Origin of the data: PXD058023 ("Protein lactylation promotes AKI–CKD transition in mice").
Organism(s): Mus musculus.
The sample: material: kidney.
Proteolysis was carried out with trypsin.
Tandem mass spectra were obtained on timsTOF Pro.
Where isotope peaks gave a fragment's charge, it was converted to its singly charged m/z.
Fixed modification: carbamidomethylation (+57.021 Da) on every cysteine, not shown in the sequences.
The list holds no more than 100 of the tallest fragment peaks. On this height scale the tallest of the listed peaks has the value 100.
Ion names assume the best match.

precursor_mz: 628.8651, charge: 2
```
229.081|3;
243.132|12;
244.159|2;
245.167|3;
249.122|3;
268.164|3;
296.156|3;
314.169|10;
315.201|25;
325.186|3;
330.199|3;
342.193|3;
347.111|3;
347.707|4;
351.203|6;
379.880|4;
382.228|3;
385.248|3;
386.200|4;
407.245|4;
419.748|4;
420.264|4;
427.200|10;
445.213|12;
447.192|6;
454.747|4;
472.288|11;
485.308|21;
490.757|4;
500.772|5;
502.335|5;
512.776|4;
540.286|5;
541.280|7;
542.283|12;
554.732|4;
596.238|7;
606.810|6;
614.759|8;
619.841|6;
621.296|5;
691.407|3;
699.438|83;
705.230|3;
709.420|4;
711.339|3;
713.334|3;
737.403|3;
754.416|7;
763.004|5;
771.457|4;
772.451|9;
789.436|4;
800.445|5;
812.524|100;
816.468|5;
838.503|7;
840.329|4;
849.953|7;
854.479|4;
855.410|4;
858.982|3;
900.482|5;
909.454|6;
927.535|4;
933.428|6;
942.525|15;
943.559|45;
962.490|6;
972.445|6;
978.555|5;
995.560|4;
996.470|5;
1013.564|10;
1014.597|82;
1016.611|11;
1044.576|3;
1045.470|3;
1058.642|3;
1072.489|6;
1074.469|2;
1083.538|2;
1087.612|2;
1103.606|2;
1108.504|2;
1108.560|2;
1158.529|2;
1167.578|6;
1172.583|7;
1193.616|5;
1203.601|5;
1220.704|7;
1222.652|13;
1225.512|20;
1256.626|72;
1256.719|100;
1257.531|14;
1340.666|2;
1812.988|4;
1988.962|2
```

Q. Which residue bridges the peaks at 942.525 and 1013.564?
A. Peak-to-peak difference 71.039; matches alanine (A), residue mass 71.037.

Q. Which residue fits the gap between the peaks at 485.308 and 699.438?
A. The distance between the peaks is 214.130, which fits the residue mass of lysine (K) with hydroxyisobutyrylation, 214.132.

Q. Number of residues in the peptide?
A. Residues: 11.

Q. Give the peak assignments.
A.
315.201 → y3
485.308 → y5
699.438 → y6
812.524 → y7
943.559 → y8
472.288 → y8(2+)
1014.597 → y9
243.132 → b2
314.169 → b3
445.213 → b4
942.525 → b8
1013.564 → b9
296.156 → b3-H2O
427.200 → b4-H2O
540.286 → b5-H2O
754.416 → b6-H2O
995.560 → b9-H2O
1256.719 → parent

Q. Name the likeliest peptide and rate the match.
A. EIAMIK(+86.04)VAAPK (90%)

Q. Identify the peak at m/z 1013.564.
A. m/z 1013.564 is identified as b9, representing the first 9 residues (EIAMIKVAA), charge 1+.

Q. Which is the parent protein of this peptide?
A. Acyl-CoA dehydrogenase family member 11 (Acad11, Q80XL6), residues 705 to 715.

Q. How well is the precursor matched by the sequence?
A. The calculated value is m/z 628.8678, and the resulting error is -4.3 ppm.